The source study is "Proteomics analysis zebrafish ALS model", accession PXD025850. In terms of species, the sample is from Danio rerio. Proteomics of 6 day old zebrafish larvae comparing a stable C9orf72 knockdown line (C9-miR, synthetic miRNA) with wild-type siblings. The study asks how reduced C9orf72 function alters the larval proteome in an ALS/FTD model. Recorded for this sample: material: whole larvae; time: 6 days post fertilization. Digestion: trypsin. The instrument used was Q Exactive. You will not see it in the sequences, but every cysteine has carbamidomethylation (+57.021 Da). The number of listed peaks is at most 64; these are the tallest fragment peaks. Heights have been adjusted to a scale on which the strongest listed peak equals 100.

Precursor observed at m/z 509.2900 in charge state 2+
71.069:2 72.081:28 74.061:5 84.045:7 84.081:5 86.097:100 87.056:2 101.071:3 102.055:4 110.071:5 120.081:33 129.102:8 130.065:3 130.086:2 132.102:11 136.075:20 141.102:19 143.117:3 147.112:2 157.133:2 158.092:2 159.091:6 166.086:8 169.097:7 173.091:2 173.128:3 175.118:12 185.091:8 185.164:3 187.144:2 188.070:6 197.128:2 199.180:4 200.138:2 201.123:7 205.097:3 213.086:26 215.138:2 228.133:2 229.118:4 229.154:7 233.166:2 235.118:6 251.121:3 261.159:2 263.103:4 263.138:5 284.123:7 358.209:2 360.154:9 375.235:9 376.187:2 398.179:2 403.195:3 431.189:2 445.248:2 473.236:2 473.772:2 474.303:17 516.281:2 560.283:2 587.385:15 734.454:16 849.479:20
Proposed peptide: APDFLVSLR
Estimated confidence: very strong
Could also be: n/a
Modified residues: none | Molecular formula: C47H76N12O13 | Monoisotopic mass: 1016.5655 Da | Matched intensity: 70% | Cleavages seen: 7 of 8 | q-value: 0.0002 | Taxon: Danio rerio | Precursor neutral mass: 1016.565 Da
Marked peaks: 86.097 = Imm-L/I; 120.081 = Imm-F; 72.081 = Imm-V; 213.086 = int PD; 849.479 = y7+; 141.102 = a2+; 474.303 = y4+; 734.454 = y6+; 587.385 = y5+; 175.118 = y1+; 375.235 = y3+; 360.154 = int PDF; 185.091 = int PD-CO; 169.097 = b2+; 284.123 = b3+; 201.123 = int SL; 263.103 = int DF; 403.195 = a4+; 173.128 = int SL-CO; 358.209 = y3-NH3+; 233.166 = int FL-CO; 473.772 = y8++; 376.187 = int DFL; 473.236 = int PDFL; 158.092 = y1-NH3+; 431.189 = b4+; 261.159 = int FL